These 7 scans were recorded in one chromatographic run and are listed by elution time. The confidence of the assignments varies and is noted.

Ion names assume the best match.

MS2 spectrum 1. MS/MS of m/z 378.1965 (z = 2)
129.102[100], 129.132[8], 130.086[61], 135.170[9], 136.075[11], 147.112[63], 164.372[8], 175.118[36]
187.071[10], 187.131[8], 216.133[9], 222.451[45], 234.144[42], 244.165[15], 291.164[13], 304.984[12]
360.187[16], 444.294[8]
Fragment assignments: none
Top candidate: no confident match

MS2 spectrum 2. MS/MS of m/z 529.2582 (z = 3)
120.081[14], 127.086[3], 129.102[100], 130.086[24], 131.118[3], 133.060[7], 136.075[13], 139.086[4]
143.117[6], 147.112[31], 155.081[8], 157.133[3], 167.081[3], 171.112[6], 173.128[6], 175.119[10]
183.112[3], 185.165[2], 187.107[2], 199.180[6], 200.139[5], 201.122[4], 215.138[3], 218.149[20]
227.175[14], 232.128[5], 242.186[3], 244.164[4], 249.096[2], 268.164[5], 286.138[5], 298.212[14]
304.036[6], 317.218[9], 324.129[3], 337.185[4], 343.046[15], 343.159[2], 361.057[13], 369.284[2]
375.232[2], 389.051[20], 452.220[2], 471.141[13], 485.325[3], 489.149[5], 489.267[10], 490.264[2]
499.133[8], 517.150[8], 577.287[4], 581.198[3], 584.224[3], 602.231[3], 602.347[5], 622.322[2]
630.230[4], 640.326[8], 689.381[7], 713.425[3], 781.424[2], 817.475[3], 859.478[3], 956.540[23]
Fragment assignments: none
Top candidate: no peptide assigned

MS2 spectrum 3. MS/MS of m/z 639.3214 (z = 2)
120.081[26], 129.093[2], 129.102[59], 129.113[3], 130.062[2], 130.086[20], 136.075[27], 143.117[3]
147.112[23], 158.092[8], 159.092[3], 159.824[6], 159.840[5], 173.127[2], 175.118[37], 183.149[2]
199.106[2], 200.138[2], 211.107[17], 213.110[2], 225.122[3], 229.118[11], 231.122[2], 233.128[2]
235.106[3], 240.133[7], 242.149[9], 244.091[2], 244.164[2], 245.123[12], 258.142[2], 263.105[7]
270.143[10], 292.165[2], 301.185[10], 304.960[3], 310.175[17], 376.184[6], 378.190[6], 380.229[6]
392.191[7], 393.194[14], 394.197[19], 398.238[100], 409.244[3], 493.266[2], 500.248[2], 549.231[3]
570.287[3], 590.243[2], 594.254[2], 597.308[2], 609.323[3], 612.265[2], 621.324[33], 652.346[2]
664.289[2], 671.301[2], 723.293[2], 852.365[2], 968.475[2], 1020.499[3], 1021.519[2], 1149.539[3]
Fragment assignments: none
Top candidate: no peptide assigned

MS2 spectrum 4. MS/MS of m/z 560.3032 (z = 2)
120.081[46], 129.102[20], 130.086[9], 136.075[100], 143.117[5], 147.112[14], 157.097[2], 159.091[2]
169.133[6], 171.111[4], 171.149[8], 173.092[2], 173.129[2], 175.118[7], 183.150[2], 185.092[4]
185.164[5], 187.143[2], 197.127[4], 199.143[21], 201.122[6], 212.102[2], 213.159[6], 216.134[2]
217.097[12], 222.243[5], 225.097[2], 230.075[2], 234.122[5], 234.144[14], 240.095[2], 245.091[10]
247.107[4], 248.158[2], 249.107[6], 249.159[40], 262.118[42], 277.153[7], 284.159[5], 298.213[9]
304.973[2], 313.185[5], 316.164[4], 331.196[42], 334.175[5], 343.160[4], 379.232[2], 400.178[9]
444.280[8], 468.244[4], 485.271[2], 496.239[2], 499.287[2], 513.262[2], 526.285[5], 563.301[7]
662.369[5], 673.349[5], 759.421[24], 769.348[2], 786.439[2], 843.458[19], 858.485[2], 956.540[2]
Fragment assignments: 147.112: y1, 234.144: y2, 331.196: y3, 444.280: y4, 673.349: y6, 786.439: y7, 843.458: y8, 956.540: y9, 277.153: b2, 334.175: b3, 129.102: y1-H2O, 130.086: y1-NH3, 216.134: y2-H2O, 313.185: y3-H2O, 316.164: b3-H2O, 249.159: a2, 143.117: internal-LG-CO, 157.097: internal-PS-CO, 171.111: internal-LG, 185.092: internal-PS, 230.075: internal-ND, 343.160: internal-LND, 400.178: internal-GLND, 136.075: Y immonium
Top candidate: YLGLNDLPSK
Match confidence: high
Species: Mus musculus

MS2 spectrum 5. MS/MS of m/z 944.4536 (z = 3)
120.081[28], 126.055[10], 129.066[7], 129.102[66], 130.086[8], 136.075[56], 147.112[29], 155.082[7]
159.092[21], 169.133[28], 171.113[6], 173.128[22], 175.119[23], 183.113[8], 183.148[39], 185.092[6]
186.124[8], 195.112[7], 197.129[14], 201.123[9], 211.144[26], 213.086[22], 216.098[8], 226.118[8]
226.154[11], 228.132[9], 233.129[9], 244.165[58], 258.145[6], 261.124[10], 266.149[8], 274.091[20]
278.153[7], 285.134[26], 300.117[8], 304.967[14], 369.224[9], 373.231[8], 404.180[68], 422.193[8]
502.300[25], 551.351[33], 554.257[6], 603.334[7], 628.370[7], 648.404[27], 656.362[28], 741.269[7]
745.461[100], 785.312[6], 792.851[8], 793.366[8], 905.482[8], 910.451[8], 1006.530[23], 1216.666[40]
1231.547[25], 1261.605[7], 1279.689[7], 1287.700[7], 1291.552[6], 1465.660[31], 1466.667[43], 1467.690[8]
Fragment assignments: none
Top candidate: no peptide assigned

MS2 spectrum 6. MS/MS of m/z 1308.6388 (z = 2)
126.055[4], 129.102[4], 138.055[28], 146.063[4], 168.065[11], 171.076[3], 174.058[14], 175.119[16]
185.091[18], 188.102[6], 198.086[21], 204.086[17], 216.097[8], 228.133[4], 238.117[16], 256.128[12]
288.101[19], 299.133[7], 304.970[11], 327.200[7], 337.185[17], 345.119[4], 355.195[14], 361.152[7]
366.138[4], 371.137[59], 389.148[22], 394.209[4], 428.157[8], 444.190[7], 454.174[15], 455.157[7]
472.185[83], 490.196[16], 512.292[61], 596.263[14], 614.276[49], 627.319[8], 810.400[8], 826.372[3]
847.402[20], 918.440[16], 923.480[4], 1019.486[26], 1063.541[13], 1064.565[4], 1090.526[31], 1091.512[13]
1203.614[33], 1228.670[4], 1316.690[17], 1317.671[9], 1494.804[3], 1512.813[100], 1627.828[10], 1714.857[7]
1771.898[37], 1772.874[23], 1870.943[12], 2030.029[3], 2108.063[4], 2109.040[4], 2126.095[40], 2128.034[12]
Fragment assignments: none
Top candidate: no peptide assigned

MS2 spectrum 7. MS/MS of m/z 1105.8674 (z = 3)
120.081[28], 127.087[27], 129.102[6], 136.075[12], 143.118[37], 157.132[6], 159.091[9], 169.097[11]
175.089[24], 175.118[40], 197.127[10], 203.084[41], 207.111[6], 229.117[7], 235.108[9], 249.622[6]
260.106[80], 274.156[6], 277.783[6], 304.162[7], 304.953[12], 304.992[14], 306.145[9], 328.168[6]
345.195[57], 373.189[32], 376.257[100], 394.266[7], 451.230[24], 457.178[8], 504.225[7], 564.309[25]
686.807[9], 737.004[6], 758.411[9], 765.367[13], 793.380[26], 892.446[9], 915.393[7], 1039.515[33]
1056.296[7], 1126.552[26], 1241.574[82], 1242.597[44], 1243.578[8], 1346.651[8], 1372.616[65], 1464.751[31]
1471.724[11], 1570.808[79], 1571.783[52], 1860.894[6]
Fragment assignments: none
Top candidate: not identified

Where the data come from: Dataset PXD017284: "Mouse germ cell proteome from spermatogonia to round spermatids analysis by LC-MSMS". The analysed material came from Mus musculus. Proteomic profiling of mouse male germ cells isolated at nine sub-stages of spermatogenesis, from spermatogonia through meiosis to round spermatids. Each sample's peptides were split into five high-pH fractions and each fraction was analysed three times. Sample conditions: material: male germ cells; fraction: fraction 3. Cleaved with trypsin. Note that the data were acquired on Q Exactive HF with HCD fragmentation.